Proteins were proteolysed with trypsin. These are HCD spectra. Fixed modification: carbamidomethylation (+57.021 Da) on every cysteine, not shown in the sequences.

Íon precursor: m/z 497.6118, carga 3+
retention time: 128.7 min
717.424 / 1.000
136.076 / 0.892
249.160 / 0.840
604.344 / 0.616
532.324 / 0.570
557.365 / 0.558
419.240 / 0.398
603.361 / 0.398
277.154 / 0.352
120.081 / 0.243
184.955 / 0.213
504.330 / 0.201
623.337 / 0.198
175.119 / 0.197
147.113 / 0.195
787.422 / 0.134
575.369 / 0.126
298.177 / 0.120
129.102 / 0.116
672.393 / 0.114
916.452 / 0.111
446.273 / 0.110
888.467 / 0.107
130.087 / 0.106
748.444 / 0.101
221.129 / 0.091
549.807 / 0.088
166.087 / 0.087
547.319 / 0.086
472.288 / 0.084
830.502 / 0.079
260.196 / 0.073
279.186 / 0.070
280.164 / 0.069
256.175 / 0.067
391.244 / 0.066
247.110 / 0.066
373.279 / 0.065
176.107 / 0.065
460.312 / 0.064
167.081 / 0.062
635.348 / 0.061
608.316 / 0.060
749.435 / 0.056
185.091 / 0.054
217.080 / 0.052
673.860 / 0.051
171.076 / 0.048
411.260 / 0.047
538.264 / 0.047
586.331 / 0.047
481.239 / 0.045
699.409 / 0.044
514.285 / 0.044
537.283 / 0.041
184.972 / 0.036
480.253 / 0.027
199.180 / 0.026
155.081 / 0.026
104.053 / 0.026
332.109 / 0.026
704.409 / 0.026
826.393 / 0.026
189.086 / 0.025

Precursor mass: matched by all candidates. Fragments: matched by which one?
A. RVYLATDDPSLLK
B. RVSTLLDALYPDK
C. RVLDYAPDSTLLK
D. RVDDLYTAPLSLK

Final answer: A, RVYLATDDPSLLK.

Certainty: high, 99%
Assignments: 136.076 -> imm(Y), 249.160 -> YL-28 internal, 532.324 -> b4, 557.365 -> y5, 419.240 -> b3, 603.361 -> b5, 277.154 -> YL internal, 120.081 -> b2-17^2, 504.330 -> a4, 147.113 -> y1, 787.422 -> y7, 575.369 -> a5, 298.177 -> PSL internal, 129.102 -> y1-18, 672.393 -> y6, 916.452 -> b8-18, 888.467 -> y8, 130.087 -> y1-17, 260.196 -> y2, 279.186 -> y5^2, 280.164 -> PSL-18 internal, 256.175 -> b2, 391.244 -> a3, 373.279 -> y3, 460.312 -> y4, 167.081 -> PS-18 internal, 185.091 -> PS internal, 217.080 -> TD internal, 411.260 -> PSLL internal, 586.331 -> b5-17, 480.253 -> y9^2, 332.109 -> TDD internal, 704.409 -> b6, 189.086 -> TD-28 internal